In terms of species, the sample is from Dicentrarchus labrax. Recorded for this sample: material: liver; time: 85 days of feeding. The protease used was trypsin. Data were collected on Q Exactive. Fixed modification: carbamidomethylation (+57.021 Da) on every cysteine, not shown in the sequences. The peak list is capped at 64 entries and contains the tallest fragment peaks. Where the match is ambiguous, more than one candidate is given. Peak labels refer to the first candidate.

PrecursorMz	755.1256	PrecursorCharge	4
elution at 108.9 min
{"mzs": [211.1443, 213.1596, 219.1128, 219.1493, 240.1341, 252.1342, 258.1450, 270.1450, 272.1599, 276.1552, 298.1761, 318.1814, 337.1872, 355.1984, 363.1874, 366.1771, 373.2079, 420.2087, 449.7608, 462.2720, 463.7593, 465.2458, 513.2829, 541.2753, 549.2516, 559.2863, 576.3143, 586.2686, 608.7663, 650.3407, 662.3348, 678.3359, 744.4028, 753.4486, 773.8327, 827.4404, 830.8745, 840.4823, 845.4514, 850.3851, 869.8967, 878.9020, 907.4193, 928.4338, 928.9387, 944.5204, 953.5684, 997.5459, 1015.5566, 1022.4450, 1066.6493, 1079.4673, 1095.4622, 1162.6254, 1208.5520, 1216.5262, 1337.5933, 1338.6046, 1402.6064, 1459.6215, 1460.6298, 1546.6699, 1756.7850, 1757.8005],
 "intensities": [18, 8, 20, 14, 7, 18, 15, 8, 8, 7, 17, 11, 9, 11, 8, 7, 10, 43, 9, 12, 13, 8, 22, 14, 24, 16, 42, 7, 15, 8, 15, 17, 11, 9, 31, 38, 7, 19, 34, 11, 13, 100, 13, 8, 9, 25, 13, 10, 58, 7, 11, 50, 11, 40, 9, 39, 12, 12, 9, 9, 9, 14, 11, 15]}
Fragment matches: 211.1443: int. PI, 219.1128: int. AF, 252.1342: int. PAT-H2O, 258.1450: y2-H2O, 270.1450: int. PAT, 272.1599: int. ATV, 276.1552: y2, 298.1761: int. PIS, 318.1814: int. VAF, 337.1872: b6^2, 355.1984: int. PISG, 363.1874: y3, 420.2087: y4, 462.2720: b4, 463.7593: b9-H2O^2, 541.2753: int. PISGW, 549.2516: y5, 559.2863: b5-NH3, 576.3143: b5, 586.2686: y16^3, 608.7663: y11^2, 662.3348: y6, 678.3359: int. PISGWH, 744.4028: b7, 773.8327: y14^2, 827.4404: b8-H2O, 845.4514: b8, 869.8967: y16-H2O^2, 878.9020: y16^2, 907.4193: y8, 928.4338: y17^2, 928.9387: y17^2 iso1, 944.5204: b9, 997.5459: b10-H2O, 1015.5566: b10, 1022.4450: y9, 1079.4673: y10, 1162.6254: b11, 1216.5262: y11, 1402.6064: y12, 1459.6215: y13, 1460.6298: y13 iso1, 1546.6699: y14, 1756.7850: y16, 1757.8005: y16 iso1
Assignment: KIGYNPATVAFVPISGWHGDNMLEGSEK
ID confidence: almost certain, 99%
Chemical formula: C136H205N35O41S | Calculated mass: 3016.4753 Da | Explained intensity: 82% | From protein: Elongation factor 1-alpha (LOC127358272, A0A8C4GTH8) | Protein's organism: Dicentrarchus labrax | Neutral mass: 3016.473 Da
Probably mixed in: SDIQLLSPVLAPEK (2+, m/z 755.43): 373.2079: y3, 753.4486: y7, 840.4823: y8, 953.5684: y9, 1066.6493: y10